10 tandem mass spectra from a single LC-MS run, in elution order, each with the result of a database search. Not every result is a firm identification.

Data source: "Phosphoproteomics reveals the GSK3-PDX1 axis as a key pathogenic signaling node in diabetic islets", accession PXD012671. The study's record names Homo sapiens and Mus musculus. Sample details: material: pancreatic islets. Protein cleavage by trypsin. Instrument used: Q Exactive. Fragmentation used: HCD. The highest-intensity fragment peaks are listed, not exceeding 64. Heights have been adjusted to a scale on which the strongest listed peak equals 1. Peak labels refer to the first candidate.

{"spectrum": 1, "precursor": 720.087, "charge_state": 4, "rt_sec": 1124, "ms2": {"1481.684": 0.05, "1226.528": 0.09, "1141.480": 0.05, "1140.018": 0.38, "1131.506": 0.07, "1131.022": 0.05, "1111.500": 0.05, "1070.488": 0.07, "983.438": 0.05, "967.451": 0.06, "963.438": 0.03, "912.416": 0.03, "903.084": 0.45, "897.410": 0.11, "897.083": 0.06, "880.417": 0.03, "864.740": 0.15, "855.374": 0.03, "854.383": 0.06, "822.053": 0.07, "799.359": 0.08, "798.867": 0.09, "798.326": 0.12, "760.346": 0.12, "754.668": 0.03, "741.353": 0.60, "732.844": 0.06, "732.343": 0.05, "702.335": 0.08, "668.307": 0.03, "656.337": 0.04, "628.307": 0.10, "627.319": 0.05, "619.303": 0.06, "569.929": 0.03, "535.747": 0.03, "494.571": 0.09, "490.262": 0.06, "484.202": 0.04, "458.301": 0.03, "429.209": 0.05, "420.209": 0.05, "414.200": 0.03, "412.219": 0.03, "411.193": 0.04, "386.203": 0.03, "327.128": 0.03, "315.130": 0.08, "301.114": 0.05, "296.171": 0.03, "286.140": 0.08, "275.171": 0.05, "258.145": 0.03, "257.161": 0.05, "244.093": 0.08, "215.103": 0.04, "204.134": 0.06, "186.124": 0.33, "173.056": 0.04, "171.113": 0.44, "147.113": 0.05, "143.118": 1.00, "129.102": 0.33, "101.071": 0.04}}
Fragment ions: 101.071 [imm Q], 129.102 [y1-H2O], 143.118 [a2], 147.113 [y1], 171.113 [b2], 173.056 [int DG], 186.124 [int GK], 215.103 [int VD], 244.093 [int QD], 257.161 [y2-H2O], 258.145 [a3], 275.171 [y2], 286.140 [b3], 301.114 [int DGAG], 315.130 [int AQD], 386.203 [y3-NH3], 412.219 [int PEGK], 414.200 [b5], 484.202 [int PGAEE], 490.262 [y4], 494.571 [y13(3+)], 535.747 [y9(2+)], 619.303 [y11-H2O(2+)], 627.319 [y5], 628.307 [y11(2+)], 732.343 [y13-H2O(2+)], 732.844 [y13-NH3(2+)], 741.353 [y13(2+)], 760.346 [y21(3+)], 798.867 [y14(2+)], 822.053 [y23(3+)], 854.383 [y15-NH3(2+)], 864.740 [y25(3+)], 903.084 [y26(3+)], 1070.488 [y9], 1131.506 [y21-NH3(2+)], 1140.018 [y21(2+)], 1481.684 [y13]
Putative peptide: AVDGAGKPGAEEAQDPEGKGEQEHSQQK
Confidence: very likely
Intensity explained: 80%
Cleavage: one end was not made by the enzyme
Order not fixed by the main ion series: A1-V2, G4-A5, G6-K7, P8-Q14, P16-E17, G18-K19, G20-E23, S25-Q26

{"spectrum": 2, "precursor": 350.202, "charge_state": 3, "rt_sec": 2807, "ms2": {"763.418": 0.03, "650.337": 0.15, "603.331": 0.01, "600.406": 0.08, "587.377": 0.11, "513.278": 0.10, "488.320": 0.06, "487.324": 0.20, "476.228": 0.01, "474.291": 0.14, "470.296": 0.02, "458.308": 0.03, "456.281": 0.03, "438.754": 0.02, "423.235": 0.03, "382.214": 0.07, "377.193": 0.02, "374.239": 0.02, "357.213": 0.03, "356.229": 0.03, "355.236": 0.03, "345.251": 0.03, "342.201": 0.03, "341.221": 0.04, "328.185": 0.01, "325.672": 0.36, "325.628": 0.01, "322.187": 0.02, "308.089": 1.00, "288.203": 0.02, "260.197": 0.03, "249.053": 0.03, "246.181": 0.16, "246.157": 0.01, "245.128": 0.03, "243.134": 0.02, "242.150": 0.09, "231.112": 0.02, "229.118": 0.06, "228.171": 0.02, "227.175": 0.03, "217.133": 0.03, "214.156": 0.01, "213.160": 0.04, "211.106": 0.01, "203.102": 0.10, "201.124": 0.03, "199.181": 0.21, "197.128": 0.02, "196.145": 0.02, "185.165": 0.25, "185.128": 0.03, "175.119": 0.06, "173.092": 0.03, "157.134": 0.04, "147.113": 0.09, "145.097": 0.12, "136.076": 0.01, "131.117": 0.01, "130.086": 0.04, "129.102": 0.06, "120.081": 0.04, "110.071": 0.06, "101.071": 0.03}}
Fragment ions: 110.071 [imm H], 145.097 [a2], 173.092 [b2], 175.119 [y1], 242.150 [int GLA], 246.157 [y2], 325.672 [y6(2+)], 382.214 [y7(2+)], 438.754 [y8(2+)], 513.278 [y5], 650.337 [y6], 763.418 [y7]
Putative peptide: TALIHD[-18.0106]GLAR
Confidence: very likely
Intensity explained: 24%
Order not fixed by the main ion series: T1-A2, D6-L8

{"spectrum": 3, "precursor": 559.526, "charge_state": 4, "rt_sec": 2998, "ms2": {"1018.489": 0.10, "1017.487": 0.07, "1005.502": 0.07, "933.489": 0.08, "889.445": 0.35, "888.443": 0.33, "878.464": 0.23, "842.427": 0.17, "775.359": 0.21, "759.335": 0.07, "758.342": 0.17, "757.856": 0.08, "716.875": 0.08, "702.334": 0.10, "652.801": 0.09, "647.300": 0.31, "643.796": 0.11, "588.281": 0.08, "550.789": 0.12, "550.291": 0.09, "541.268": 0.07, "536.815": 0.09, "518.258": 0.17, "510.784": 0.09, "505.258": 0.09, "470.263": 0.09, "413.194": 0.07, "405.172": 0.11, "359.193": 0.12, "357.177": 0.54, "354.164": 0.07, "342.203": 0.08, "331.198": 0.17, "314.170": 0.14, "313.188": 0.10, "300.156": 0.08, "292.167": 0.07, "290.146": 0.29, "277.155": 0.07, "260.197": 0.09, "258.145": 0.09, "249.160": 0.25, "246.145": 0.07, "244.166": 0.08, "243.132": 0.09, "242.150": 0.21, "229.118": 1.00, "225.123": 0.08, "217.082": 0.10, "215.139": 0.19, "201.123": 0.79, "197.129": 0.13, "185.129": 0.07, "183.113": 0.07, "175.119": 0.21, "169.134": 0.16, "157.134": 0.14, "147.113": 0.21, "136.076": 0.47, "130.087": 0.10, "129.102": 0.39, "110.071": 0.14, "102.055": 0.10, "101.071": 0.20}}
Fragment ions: 101.071 [imm Q], 102.055 [imm E], 110.071 [imm H], 129.102 [y1-H2O], 130.087 [y1-NH3], 136.076 [imm Y], 147.113 [y1], 258.145 [y2-H2O], 292.167 [b2], 505.258 [y4], 588.281 [y9(2+)], 643.796 [y10-H2O(2+)], 652.801 [y10(2+)], 702.334 [y11(2+)], 757.856 [y12-NH3(2+)], 878.464 [y7]
Putative peptide: YKPVTN[+0.9840]QVEC[+57.0215]HPYLTQEK
Confidence: likely
Other contenders: YKPVTNQ[+0.9840]VEC[+57.0215]HPYLTQEK (long shot); YKPVTNQVEC[+57.0215]HPYLTQEK isolated at M+1 (long shot)

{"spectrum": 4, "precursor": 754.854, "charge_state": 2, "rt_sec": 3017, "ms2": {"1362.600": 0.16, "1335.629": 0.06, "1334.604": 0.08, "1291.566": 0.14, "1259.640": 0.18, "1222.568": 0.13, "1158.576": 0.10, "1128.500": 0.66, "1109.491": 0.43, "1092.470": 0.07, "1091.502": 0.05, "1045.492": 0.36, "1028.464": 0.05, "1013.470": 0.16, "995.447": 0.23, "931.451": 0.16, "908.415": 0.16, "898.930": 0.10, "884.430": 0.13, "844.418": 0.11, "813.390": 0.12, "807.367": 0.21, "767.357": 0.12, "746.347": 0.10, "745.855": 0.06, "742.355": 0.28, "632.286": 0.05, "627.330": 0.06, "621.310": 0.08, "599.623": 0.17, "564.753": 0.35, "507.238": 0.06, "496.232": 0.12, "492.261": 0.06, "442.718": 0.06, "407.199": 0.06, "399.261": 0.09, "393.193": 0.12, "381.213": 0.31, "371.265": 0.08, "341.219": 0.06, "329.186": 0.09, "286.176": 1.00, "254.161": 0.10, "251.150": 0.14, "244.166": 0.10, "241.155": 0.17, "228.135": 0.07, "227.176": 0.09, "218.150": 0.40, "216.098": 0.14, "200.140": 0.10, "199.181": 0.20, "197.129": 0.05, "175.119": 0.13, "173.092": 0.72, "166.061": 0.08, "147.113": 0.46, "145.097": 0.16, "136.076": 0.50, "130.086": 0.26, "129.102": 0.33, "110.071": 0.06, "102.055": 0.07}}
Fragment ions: 102.055 [imm E], 129.102 [y1-H2O], 130.086 [y1-NH3], 136.076 [imm Y], 147.113 [y1], 200.140 [y2-H2O], 218.150 [y2], 254.161 [b2], 381.213 [y3], 407.199 [b7(2+)], 442.718 [b8(2+)], 507.238 [b9(2+)], 564.753 [b10(2+)], 627.330 [b5], 742.355 [b6], 745.855 [prec-H2O(2+)], 746.347 [prec-NH3(2+)], 767.357 [y7], 813.390 [b7], 884.430 [b8], 1013.470 [b9], 1109.491 [y10-NH3], 1128.500 [b10], 1291.566 [b11], 1334.604 [a12], 1362.600 [b12]
Putative peptide: PREIMDAAEDYAK
Confidence: near certain
Intensity explained: 48%
Order not fixed by the main ion series: P1-R2, E3-M5

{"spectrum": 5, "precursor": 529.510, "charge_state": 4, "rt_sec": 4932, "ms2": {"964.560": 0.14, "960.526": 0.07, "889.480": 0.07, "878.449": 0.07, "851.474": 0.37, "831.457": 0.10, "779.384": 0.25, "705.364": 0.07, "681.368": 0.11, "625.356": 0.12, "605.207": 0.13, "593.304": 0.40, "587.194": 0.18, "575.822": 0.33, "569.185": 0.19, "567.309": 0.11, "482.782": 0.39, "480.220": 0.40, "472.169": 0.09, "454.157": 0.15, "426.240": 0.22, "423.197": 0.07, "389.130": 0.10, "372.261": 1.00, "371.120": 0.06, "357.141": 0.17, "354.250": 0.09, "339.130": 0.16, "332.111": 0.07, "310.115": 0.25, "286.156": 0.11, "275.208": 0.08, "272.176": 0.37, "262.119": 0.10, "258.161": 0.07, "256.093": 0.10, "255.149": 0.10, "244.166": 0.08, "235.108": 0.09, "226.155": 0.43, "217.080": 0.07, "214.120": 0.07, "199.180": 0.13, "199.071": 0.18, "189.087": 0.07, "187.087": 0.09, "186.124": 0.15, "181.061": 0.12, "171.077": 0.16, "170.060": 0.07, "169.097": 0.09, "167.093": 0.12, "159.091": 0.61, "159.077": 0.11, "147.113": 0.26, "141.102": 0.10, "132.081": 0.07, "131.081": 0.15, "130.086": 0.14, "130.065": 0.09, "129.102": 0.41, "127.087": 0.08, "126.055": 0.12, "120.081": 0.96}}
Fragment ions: 120.081 [imm F], 129.102 [y1-H2O], 130.086 [y1-NH3], 131.081 [int GT-CO], 147.113 [y1], 159.077 [int GT], 159.091 [imm W], 186.124 [int NV-CO], 189.087 [a2], 199.071 [b2-H2O], 214.120 [int NV], 217.080 [b2], 226.155 [int PK], 256.093 [b3-H2O], 258.161 [int VW-CO], 262.119 [int FN], 275.208 [y2], 286.156 [int VW], 310.115 [int H[+57.0215]D], 332.111 [int TDD], 354.250 [y3-H2O], 357.141 [b4-H2O], 372.261 [y3], 389.130 [int GTDD], 423.197 [int LH[+57.0215]D], 426.240 [y7(2+)], 472.169 [b5-H2O], 480.220 [int GLH[+57.0215]D], 482.782 [y8(2+)], 567.309 [y9-NH3(2+)], 575.822 [y9(2+)], 587.194 [b6-H2O], 605.207 [b6], 625.356 [y10(2+)], 681.368 [y5], 851.474 [y7], 964.560 [y8]
Putative peptide: ESGTDDFNVWIGLH[+57.0215]DPKK
Confidence: likely
Other contenders: ESGTDDFNVWIGLHD[+57.0215]PKK (long shot)
Same sequence; the site is what is uncertain.

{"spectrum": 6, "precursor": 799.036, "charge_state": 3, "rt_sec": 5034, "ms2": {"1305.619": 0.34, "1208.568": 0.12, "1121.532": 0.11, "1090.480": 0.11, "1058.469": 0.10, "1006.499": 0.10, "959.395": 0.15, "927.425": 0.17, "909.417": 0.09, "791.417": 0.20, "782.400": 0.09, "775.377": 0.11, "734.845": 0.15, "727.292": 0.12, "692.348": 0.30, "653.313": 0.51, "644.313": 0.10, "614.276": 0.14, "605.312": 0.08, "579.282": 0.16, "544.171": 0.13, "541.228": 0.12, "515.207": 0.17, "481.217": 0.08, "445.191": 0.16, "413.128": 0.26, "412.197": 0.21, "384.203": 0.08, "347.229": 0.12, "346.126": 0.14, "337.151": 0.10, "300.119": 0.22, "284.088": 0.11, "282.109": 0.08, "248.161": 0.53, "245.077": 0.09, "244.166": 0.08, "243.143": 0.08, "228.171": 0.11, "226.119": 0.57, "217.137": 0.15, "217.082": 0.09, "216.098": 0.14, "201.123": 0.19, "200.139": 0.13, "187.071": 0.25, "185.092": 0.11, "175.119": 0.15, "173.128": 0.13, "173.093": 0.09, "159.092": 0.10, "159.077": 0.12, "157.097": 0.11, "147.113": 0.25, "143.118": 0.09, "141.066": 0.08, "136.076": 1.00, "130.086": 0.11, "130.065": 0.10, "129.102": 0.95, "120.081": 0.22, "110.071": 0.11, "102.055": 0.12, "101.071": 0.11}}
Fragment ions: 101.071 [imm Q], 102.055 [y1-H2O], 136.076 [imm Y], 157.097 [int PS-CO], 159.077 [a2], 159.092 [imm W], 173.128 [int SL-CO], 185.092 [int PS], 187.071 [b2], 201.123 [int SL], 216.098 [int SQ], 217.082 [int SE], 226.119 [int PQ], 228.171 [int VK], 245.077 [int DE], 248.161 [y2], 282.109 [int PSD-H2O], 300.119 [int PSD], 346.126 [int SEE], 347.229 [y3], 412.197 [int PQW], 445.191 [int VSEE], 515.207 [int PSDSQ], 541.228 [b5], 605.312 [y5], 614.276 [int PSDSQV], 644.313 [y12-H2O(2+)], 653.313 [y12(2+)], 692.348 [y6], 734.845 [y13(2+)], 775.377 [int PQWSLY], 791.417 [y7], 909.417 [b8-H2O], 927.425 [b8], 1006.499 [y9], 1090.480 [b9], 1121.532 [y10], 1208.568 [y11], 1305.619 [y12]
Putative peptide: ADEPQWSLYPSDSQVSEEVKT
Confidence: near certain
Intensity explained: 66%
Cleavage: one end was not made by the enzyme
Order not fixed by the main ion series: A1-D2, E3-Q5, W6-L8, S13-Q14, K20-T21

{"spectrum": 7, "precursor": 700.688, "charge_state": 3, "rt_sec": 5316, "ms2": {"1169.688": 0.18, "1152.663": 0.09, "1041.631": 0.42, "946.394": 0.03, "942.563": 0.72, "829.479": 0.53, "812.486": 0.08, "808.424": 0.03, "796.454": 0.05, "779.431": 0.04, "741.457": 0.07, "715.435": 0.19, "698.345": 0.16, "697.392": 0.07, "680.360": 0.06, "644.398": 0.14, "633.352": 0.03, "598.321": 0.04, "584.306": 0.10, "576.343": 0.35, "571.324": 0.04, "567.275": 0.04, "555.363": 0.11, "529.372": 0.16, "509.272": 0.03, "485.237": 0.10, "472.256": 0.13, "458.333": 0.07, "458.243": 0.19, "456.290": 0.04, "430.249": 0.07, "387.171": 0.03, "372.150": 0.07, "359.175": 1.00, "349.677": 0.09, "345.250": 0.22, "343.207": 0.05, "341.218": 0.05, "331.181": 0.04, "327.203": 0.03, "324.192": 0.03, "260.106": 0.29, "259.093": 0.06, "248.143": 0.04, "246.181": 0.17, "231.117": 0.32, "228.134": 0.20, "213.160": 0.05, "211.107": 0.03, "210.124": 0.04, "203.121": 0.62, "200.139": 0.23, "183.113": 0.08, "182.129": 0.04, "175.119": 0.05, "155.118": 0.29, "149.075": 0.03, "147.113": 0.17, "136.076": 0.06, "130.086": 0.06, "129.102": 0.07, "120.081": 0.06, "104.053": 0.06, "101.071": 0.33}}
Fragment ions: 104.053 [imm M], 175.119 [y1], 259.093 [b2], 343.207 [y3], 456.290 [y4], 555.363 [y5], 741.457 [y7], 812.486 [y8]
Putative peptide: EEVPEGM[+15.9949]EEAAVASVVLPAR isolated at M+1
Confidence: long shot
Other contenders: NLLPKSSKEFGSADYWEK isolated at M+1 (long shot); EEVP[+15.9949]EGMEEAAVASVVLPAR isolated at M+1 (long shot)

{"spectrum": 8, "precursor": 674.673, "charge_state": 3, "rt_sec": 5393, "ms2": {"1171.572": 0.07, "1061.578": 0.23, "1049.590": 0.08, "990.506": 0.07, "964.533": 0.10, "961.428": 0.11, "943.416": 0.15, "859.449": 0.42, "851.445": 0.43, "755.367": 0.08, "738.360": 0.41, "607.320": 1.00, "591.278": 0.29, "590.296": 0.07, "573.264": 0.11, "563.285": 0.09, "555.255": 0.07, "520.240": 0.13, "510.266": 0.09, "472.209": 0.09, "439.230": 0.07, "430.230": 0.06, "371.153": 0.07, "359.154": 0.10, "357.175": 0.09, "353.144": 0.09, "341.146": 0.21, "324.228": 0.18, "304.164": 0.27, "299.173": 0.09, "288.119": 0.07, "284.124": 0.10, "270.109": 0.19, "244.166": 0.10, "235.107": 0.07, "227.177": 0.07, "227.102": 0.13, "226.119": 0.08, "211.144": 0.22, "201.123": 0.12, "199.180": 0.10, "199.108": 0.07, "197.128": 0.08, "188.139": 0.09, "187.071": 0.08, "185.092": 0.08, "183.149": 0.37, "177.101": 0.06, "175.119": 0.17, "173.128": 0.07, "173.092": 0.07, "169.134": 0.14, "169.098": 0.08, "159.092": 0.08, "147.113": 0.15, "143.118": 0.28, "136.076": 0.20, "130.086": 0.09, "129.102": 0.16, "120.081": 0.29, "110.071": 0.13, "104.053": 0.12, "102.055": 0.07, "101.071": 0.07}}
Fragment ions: 102.055 [imm E], 104.053 [imm M], 136.076 [imm Y], 169.098 [int AP], 173.092 [int TA], 175.119 [y1], 183.149 [int PI-CO], 185.092 [b2], 187.071 [int EG], 199.108 [int PE-CO], 199.180 [int IL-CO], 211.144 [int PI], 227.102 [int PE], 227.177 [int IL], 235.107 [int AY], 284.124 [int PEG], 304.164 [y5(2+)], 324.228 [int PIL], 357.175 [b4], 371.153 [int PEGS], 439.230 [y3], 510.266 [y4], 520.240 [b5], 563.285 [a6], 573.264 [b6-H2O], 590.296 [y5-NH3], 591.278 [b6], 607.320 [y5], 738.360 [y6], 851.445 [y7], 943.416 [b10-H2O], 961.428 [b10], 964.533 [y8], 1061.578 [y9], 1171.572 [b12]
Putative peptide: PSTAYAPEGSPILMPAYTR
Confidence: near certain
Intensity explained: 62%
Order not fixed by the main ion series: P1-S2, T3-A4, P7-S10, Y17-T18

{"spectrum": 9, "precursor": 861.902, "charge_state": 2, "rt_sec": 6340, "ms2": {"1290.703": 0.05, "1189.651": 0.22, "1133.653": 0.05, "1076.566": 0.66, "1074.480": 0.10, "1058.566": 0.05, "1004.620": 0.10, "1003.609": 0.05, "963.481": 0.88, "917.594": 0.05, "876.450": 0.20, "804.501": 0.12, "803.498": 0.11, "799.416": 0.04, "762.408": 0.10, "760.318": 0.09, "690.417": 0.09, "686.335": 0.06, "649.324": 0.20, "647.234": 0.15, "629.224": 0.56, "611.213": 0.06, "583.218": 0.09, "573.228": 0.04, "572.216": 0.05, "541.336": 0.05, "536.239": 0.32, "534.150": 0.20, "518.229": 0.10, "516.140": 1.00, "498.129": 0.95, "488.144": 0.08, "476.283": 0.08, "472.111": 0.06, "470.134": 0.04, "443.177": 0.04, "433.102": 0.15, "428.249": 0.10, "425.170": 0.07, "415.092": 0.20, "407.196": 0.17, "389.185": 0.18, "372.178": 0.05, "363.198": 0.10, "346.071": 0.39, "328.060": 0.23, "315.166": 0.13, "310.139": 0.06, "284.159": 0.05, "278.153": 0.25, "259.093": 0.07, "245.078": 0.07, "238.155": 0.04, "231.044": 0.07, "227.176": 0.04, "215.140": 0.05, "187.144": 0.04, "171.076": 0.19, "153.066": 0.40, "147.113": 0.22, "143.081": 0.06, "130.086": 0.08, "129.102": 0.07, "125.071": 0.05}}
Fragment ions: 129.102 [y1-H2O], 130.086 [y1-NH3], 147.113 [y1], 187.144 [int TL-CO], 215.140 [int TL], 227.176 [int LL], 231.044 [b2], 259.093 [int EE], 278.153 [y2], 315.166 [int LSN], 328.060 [b3-H2O], 346.071 [b3], 372.178 [int LEE], 389.185 [y3-H2O], 407.196 [y3], 415.092 [b4-H2O], 428.249 [int LLSN], 433.102 [b4], 516.140 [b5-H2O], 518.229 [y4-H2O], 534.150 [b5], 536.239 [y4], 629.224 [b6-H2O], 647.234 [b6], 649.324 [y5], 760.318 [b7], 762.408 [y6], 876.450 [y7], 963.481 [y8], 1074.480 [b10], 1076.566 [y9], 1189.651 [y10], 1290.703 [y11]
Putative peptide: C[+39.9949]SDSTLLSNLLEEMK
Confidence: likely

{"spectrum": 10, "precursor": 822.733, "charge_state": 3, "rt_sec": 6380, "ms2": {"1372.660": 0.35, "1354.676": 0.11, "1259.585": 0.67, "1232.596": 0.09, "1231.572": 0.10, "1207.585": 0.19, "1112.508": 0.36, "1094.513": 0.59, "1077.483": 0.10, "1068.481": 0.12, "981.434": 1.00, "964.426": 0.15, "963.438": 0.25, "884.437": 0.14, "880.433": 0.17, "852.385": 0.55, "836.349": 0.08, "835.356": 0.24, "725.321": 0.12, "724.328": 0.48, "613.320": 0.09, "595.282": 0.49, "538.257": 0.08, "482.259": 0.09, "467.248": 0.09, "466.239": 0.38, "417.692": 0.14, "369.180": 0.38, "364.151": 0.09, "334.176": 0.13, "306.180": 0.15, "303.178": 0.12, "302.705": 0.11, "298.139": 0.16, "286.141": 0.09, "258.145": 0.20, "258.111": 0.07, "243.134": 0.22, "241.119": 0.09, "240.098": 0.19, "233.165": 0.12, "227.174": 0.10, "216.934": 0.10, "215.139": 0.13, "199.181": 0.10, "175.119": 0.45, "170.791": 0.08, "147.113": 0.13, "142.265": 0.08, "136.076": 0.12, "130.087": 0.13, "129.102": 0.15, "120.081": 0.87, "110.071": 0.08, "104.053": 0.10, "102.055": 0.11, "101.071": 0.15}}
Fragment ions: 101.071 [imm Q], 102.055 [imm E], 104.053 [imm M], 110.071 [imm H], 120.081 [imm F], 136.076 [imm Y], 175.119 [y1], 199.181 [int IL-CO], 215.139 [int LE-CO], 227.174 [int IL], 243.134 [int LE], 303.178 [y2], 417.692 [y6-H2O(2+)], 466.239 [y3], 595.282 [y4], 724.328 [y5], 835.356 [y6-NH3], 852.385 [y6], 981.434 [y7], 1077.483 [y8-NH3], 1094.513 [y8], 1112.508 [b9], 1207.585 [y9], 1259.585 [b10], 1354.676 [y10], 1372.660 [b11]
Putative peptide: LQQLFN[-17.0265]HTM[+15.9949]FILEQEEYQR
Confidence: long shot
Other contenders: LQ[-17.0265]QLFNHTM[+15.9949]FILEQEEYQR (long shot); LQQ[-17.0265]LFNHTM[+15.9949]FILEQEEYQR (long shot); LQ[-17.0265]QLFNH[+15.9949]TMFILEQEEYQR (long shot)
Same sequence; the site is what is uncertain.